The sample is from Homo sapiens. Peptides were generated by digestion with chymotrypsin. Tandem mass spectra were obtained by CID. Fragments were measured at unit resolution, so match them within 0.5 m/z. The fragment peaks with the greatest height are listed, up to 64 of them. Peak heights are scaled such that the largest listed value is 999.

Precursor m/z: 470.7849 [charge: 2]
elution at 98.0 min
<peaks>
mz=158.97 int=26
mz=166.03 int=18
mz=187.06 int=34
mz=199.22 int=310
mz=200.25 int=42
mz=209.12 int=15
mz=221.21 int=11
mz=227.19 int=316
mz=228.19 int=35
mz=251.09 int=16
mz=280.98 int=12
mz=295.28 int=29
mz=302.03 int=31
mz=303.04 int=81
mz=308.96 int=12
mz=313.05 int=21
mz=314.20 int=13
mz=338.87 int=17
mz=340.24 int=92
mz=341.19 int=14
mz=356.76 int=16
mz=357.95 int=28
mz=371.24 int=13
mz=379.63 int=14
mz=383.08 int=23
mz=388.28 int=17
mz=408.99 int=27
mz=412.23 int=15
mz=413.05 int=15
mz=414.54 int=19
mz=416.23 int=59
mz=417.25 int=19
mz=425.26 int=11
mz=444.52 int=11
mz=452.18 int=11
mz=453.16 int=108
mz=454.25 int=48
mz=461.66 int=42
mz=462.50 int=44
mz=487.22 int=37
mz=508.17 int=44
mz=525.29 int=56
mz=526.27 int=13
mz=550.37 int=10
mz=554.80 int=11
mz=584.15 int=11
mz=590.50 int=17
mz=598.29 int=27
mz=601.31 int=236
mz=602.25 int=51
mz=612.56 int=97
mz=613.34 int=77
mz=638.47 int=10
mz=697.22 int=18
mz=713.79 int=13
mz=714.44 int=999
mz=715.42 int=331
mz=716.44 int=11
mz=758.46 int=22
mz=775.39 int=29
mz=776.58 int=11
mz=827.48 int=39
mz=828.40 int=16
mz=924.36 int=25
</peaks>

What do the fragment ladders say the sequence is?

Precursor (2+) at m/z 470.7849: neutral mass 939.555 Da.

Stepping through the y ions from the C-terminus, beginning from water plus a proton (19.018):
y2 303.04: +284.02 = possibly F + H, or H + M(+15.99), or K/Q + R
y3 416.23: +113.19 = L/I
y4 487.22: +70.99 = A
y5 601.31: +114.09 = N
y6 714.44: +113.13 = L/I
y7 827.48: +113.04 = L/I
MH+ exceeds the last y ion by 113.08, corresponding to L/I

Reading from the N-terminal end, the b series starts at a proton (1.007):
b2 227.19: +226.18 = possibly E + P, or L/I + L/I
b3 340.24: +113.05 = L/I
b4 454.25: +114.01 = N
b5 525.29: +71.04 = A
b7 775.39: +250.10 = possibly H + L/I, or S + Y
The gap from the last b ion to the whole peptide (MH+, less water) is 147.16, which corresponds to F

b 775.39 plus y 303.04 differs from the neutral mass plus two protons by 136.86 = H

This spectrum was matched to LLLNAIHF, which has a computed mass of 939.554 Da. The masses do not tell L from I, so that choice is not read from the ladders.

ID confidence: almost certain
Fragment matches:
m/z 199.22: a(2)
m/z 227.19: b(2)
m/z 303.04: y(2)
m/z 340.24: b(3)
m/z 416.23: y(3)
m/z 417.25: y(3) M+1
m/z 454.25: b(4)
m/z 487.22: y(4)
m/z 525.29: b(5)
m/z 526.27: b(5) M+1
m/z 601.31: y(5)
m/z 602.25: y(5) M+1
m/z 714.44: y(6)
m/z 715.42: y(6) M+1
m/z 758.46: b(7)-NH3
m/z 775.39: b(7)
m/z 776.58: b(7) M+1
m/z 827.48: y(7)
m/z 828.40: y(7) M+1